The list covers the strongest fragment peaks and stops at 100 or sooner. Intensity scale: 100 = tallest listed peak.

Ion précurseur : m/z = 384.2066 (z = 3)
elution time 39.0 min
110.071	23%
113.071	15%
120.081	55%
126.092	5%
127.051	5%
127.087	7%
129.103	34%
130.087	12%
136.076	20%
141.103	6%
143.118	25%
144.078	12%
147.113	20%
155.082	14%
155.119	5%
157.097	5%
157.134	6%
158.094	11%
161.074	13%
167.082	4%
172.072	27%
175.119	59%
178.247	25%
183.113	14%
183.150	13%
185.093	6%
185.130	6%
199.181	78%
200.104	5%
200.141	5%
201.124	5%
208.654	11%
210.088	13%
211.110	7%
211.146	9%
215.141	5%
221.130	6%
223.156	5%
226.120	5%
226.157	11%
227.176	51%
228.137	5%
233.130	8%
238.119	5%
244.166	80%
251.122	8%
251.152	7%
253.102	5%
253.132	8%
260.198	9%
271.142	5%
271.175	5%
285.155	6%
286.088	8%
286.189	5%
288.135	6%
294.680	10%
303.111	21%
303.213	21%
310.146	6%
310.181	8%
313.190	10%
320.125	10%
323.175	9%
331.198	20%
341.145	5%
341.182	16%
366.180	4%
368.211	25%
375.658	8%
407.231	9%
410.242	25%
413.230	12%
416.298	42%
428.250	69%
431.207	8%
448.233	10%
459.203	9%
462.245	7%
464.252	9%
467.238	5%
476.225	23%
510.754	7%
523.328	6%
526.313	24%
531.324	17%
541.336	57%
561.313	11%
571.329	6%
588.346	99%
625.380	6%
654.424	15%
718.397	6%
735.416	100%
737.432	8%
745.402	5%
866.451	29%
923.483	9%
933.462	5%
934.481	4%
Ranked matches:
1) INGMFGDIKR	confident
Modifications: none | Formula: C50H83N15O14S | Explained intensity: 35% | Backbone bonds with an ion: 8 of 9 | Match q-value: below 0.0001 | From protein: 5-methyltetrahydrofolate:corrinoid/iron-sulfur protein co-methyltransferase (acsE, Q46389) | Location: 8-17 | Protein's organism: Moorella thermoacetica | Measured neutral mass: 1149.598 Da
Explained peaks: y1 (175.119); y2 (303.213); y3 (416.298); y3^2 (208.654); y4 (531.324); y5 (588.346); y5^2 (294.680); y6 (735.416); y6^2 (368.211); y7 (866.451); y8 (923.483); y8^2 (462.245); b2 (228.137); b3 (285.155); y1-17 (158.094); y2-17 (286.189); y5-17 (571.329); y6-17 (718.397); y9-17^2 (510.754); b2-17 (211.110); a2 (200.141); int NGM (303.111); int FGD (320.125); imm. F (120.081)
Probable second peptide in the scan: LLIPSPK, charge 2, m/z 384.25; its peaks: y1 (147.113); b2 (227.176); y2 (244.166); y3 (331.198); y4 (428.250); y5 (541.336); y6 (654.424)

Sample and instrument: Species: Moorella thermoacetica ATCC 39073. The sample: strain: ATCC 39073. enzyme=trypsin. Spectra were acquired by HCD fragmentation; the instrument was Orbitrap Fusion Lumos.